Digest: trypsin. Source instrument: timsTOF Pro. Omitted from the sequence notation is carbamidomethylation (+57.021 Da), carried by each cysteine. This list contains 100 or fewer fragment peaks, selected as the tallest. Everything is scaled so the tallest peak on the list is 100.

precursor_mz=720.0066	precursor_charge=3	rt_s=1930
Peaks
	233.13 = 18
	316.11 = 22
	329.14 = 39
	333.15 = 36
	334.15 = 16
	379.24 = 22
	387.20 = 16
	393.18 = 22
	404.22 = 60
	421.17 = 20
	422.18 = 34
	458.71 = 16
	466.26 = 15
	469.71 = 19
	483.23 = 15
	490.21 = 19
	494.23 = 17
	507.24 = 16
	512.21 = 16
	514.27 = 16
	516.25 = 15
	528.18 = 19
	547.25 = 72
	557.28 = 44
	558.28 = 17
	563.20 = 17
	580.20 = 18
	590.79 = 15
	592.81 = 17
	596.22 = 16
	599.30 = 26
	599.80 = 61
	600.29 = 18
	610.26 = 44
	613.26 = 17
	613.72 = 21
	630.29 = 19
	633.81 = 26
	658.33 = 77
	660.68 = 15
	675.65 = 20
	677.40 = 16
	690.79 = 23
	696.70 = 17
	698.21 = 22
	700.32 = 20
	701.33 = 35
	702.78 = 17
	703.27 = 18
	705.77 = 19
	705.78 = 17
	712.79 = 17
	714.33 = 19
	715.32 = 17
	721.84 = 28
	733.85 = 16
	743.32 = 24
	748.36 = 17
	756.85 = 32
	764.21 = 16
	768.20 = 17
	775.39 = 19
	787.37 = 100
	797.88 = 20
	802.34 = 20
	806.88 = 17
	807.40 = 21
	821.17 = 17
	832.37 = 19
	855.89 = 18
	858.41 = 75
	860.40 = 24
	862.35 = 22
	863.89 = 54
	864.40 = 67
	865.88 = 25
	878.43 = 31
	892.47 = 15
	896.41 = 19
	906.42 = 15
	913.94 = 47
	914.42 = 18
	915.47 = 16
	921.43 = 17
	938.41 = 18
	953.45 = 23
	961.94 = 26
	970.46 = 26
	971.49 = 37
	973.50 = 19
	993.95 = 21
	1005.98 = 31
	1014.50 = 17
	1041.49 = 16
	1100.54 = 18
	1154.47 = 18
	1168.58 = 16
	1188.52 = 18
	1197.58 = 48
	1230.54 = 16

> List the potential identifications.
FANVDVNNSPELAETCHIK
Confidence: 0.99

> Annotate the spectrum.
internal-NVD (329.14) | b3 (333.15) | internal-ETCH (528.18) | b5 (547.25) | y4 (557.28) | y10++ (599.30) | y11-H2O++ (633.81) | y5 (658.33) | precursor-NH3+++ (714.33) | b7-NH3 (743.32) | y13++ (756.85) | y6 (787.37) | y14-NH3++ (797.88) | y7 (858.41) | y15++ (863.89) | y15++ isotope (864.40) | y17-NH3++ (961.94) | y17++ (970.46) | y8 (971.49) | y18++ (1005.98) | y9 (1100.54) | y10 (1197.58)

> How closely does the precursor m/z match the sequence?
The computed m/z is 720.0126; the error is therefore -8.4 ppm.

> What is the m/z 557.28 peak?
The signal at m/z 557.28 is annotated y4: the last 4 residues (CHIK), charge 1+.

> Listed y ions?
y4, y5, y6, y7, y8, y9, y10, y13, y15, y17 and y18.

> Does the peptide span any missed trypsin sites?
No missed sites.